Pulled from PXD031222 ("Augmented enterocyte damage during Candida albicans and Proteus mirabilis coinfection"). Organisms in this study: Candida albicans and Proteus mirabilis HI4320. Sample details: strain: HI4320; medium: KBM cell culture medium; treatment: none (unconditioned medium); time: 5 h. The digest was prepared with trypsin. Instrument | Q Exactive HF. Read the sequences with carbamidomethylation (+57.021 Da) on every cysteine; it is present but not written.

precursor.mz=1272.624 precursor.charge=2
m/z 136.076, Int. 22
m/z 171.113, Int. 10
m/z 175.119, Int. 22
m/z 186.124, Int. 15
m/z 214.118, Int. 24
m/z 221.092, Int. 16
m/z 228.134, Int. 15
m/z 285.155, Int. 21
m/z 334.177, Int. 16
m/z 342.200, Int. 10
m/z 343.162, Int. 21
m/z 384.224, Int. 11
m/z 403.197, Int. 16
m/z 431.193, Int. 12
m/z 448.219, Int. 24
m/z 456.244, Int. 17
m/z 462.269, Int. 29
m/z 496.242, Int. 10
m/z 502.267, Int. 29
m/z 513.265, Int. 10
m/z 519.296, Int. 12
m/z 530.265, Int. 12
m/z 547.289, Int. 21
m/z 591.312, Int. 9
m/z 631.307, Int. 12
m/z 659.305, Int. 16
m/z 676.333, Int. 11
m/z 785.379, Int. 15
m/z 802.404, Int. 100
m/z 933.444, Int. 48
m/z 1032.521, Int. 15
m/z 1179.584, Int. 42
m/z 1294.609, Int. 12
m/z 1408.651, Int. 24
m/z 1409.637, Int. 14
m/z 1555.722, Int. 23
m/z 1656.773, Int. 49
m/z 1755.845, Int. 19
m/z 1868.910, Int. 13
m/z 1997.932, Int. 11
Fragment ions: 802.404 (y(7)) | 1656.773 (y(14)) | 933.444 (y(8)) | 1179.584 (y(10)) | 462.269 (y(4)) | 214.118 (internal NV) | 1408.651 (y(12)) | 448.219 (b(4)) | 1555.722 (y(13)) | 175.119 (y(1)) | 136.076 (immonium Y) | 343.162 (internal NVE) | 285.155 (internal GLN) | 547.289 (b(5)) | 1755.845 (y(15)) | 456.244 (internal LNVE) | 334.177 (b(3)) | 221.092 (b(2)) | 659.305 (b(6)-NH3) | 785.379 (y(7)-NH3) | 186.124 (internal NV-CO) | 1032.521 (y(9)) | 228.134 (internal LN) | 1868.910 (y(16)) | 1294.609 (y(11)) | 519.296 (a(5)) | 530.265 (b(5)-NH3) | 431.193 (b(4)-NH3) | 384.224 (internal GLNV) | 676.333 (b(6)) | 342.200 (internal VEL) | 171.113 (internal GL) | 591.312 (y(5))
Assignment: YGLNVELVTFNDFVMPNESLSR (high)
Elemental formula: C114H174N28O36S
Share of listed intensity explained: 88%
Cleavages seen: 17 of 21
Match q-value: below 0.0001
From protein: Lipoprotein (metQ, B4F246)
Residues: 57-78
Taxon: Proteus mirabilis
Precursor neutral mass: 2543.233 Da
Order taken from the database: Y1-G2, P16-N17, S19-S21